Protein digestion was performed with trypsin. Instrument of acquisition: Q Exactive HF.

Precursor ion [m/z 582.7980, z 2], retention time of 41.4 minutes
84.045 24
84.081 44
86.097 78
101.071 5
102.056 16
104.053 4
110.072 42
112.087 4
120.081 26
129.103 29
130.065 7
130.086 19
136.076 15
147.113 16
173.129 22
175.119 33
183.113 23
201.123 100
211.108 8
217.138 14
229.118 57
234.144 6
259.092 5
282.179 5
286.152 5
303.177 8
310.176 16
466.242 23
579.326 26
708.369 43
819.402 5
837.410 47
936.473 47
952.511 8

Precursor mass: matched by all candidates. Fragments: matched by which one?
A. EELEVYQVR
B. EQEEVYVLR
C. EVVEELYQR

C, i.e. EVVEELYQR.

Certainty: secure
Marked peaks: imm(E-H2O) = 84.05, imm(L/I) = 86.10, imm(Q) = 101.07, a(1) = 102.06, imm(R-NH3) = 112.09, imm(Y) = 136.08, y(1) = 175.12, a(2) = 201.12, b(2)-H2O = 211.11, b(2) = 229.12, int. EE = 259.09, y(2)-NH3 = 286.15, y(2) = 303.18, b(3)-H2O = 310.18, y(3) = 466.24, y(4) = 579.33, y(5) = 708.37, y(6)-H2O = 819.40, y(6) = 837.41, y(7) = 936.47